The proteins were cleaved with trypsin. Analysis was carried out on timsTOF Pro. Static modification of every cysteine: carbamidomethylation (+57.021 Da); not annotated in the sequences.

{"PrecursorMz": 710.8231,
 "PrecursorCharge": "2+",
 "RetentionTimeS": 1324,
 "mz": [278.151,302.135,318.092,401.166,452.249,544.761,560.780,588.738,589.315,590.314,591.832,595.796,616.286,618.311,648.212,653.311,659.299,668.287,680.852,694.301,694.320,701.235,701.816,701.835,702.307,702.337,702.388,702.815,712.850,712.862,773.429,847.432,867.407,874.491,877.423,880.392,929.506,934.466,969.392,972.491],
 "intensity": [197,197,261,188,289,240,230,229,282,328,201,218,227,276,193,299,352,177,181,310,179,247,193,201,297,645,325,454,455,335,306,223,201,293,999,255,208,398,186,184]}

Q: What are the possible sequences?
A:
1. DSDDNTALHYAAK: high, 99%

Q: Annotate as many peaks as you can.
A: b3 at 318.092, y4 at 452.249, y5 at 589.315, b6 at 648.212, y12^2 at 653.311, b7-H2O at 701.235, prec-H2O^2 at 701.816, prec-NH3^2 at 702.307, y6 at 702.388, prec-NH3^2 M+1 at 702.815, y7 at 773.429, y8 at 874.491, b9 at 969.392